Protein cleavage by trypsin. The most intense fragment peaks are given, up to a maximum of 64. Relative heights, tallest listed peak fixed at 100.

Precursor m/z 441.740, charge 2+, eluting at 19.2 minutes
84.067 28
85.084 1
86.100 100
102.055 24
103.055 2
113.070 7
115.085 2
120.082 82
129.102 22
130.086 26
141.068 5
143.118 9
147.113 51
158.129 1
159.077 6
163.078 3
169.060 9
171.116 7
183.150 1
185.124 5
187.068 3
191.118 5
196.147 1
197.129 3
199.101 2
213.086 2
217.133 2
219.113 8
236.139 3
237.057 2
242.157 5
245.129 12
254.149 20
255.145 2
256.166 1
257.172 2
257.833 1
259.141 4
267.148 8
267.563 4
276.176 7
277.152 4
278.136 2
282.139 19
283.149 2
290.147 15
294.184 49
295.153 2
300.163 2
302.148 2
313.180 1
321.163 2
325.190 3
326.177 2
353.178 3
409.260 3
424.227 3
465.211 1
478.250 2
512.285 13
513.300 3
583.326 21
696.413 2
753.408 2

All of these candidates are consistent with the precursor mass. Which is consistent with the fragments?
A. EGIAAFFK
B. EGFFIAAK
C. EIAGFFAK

Option A, EGIAAFFK. Series b and y, matched ions: 8 for A, 4 for B and 3 for C.

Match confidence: 0.99
Peak identities: {"y1": 147.113, "y2": 294.184, "y4": 512.285, "y5": 583.326, "y6": 696.413, "y7": 753.408, "b2": 187.068, "b3": 300.163, "y1-H2O": 129.102, "y1-NH3": 130.086, "y2-H2O": 276.176, "y2-NH3": 277.152, "b2-H2O": 169.060, "b3-H2O": 282.139, "b4-H2O": 353.178, "b5-H2O": 424.227, "a1": 102.055, "a2": 159.077, "int. GI-CO": 143.118, "int. GI": 171.116, "int. AF-CO": 191.118, "int. AF": 219.113, "int. IAA": 256.166, "int. AAF": 290.147, "Imm-F": 120.082}